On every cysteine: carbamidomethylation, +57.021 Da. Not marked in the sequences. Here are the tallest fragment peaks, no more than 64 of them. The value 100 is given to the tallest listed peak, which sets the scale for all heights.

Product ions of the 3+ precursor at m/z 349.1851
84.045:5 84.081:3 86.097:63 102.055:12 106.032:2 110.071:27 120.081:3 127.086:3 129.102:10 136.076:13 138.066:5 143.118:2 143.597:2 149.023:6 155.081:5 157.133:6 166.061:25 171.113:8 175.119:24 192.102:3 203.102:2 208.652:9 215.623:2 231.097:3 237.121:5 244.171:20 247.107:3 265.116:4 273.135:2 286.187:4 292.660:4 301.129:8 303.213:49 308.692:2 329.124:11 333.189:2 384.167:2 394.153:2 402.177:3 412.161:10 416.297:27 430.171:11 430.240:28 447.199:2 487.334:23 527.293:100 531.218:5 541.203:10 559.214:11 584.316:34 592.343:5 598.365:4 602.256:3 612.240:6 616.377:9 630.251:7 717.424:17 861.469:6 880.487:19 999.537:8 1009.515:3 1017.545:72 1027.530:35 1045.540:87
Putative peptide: (+27.99)-HYTEAIKR
Estimated confidence: very likely, 90%
Other contenders: nothing close
PTMs: formylation on the N-terminus; Error: -1.7 ppm; Cleavages seen: 7 of 7; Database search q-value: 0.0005
What each peak is: {"175.119": "y1 +R", "303.213": "y2 +K", "416.297": "y3 +I", "208.652": "y3++", "487.334": "y4 +A", "244.171": "y4++", "616.377": "y5 +E", "308.692": "y5++", "717.424": "y6 +T", "880.487": "y7 +Y", "166.061": "b1 +(+27.99)-H", "329.124": "b2 +Y", "430.171": "b3 +T", "559.214": "b4 +E", "630.251": "b5 +A", "286.187": "y2-NH3", "143.597": "y2-NH3++", "598.365": "y5-H2O", "412.161": "b3-H2O", "541.203": "b4-H2O", "612.240": "b5-H2O", "138.066": "a1", "301.129": "a2", "402.177": "a3", "531.218": "a4", "602.256": "a5", "1045.540": "prec", "203.102": "int. TE-CO", "231.097": "int. TE", "237.121": "int. YT-CO", "247.107": "int. YT-H2O", "265.116": "int. YT", "84.045": "E-H2O immonium", "84.081": "K-NH3 immonium", "86.097": "L/I immonium", "102.055": "E immonium", "110.071": "H immonium", "136.076": "Y immonium"}

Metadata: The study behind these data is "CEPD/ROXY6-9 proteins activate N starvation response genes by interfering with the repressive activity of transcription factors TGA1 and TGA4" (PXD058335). Species sampled: Arabidopsis thaliana. Proximity labeling (TurboID) was used to identify proteins near the glutaredoxin-like protein ROXY9/CEPD in Arabidopsis roots, to understand how CEPDs activate nitrogen starvation response genes through TGA1/TGA4 transcription factors. Roots from UBQ10:HA2-TurboID-ROXY9 lines (cepd quadruple mutant background) and a UBQ10:HA2-TurboID control line, grown under full-nutrition or full-to-low nitrogen transfer regimes, were biotin-labeled in 4 independent experiments. Recorded for this sample: strain: Col-0; material: root; treatment: biotin 150 µM, 1 h; extract: streptavidin pull-down of biotinylated proteins. The digestion used trypsin. Data acquired on Q Exactive HF. Processing: isotope clusters collapsed and converted to charge 1; other peaks left as measured.